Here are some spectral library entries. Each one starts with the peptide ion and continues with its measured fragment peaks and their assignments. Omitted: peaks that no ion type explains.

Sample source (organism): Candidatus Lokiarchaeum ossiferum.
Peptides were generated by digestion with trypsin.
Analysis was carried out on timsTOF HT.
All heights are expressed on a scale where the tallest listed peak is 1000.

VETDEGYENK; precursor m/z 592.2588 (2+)
1) 229.120: 64 = b2+
2) 372.190: 68 = y3-H2O+
3) 390.197: 110 = y3+
4) 553.259: 60 = y4+
5) 556.228: 59 = b5-H2O+
6) 583.252: 94 = p-H2O++
7) 583.760: 117 = p-H2O++ isotope
8) 610.276: 193 = y5+
9) 721.313: 62 = y6-H2O+
10) 739.328: 211 = y6+
11) 854.347: 268 = y7+
12) 955.400: 1000 = y8+
13) 1084.445: 710 = y9+
How sure: near certain

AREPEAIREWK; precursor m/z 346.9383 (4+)
1) 228.142: 161 = b2+
2) 329.190: 347 = a3+
3) 333.191: 291 = y2+
4) 339.174: 380 = b3-H2O+
5) 357.186: 1000 = b3+
6) 399.232: 205 = internal-IRE
7) 454.240: 497 = b4+
8) 457.246: 293 = y7-H2O++
9) 462.230: 176 = y3+
10) 600.324: 167 = y4-H2O+
11) 601.315: 289 = y4-NH3+
12) 618.334: 633 = y4+
13) 714.394: 256 = y5-NH3+
14) 731.430: 215 = y5+
15) 802.458: 227 = y6+
How sure: near certain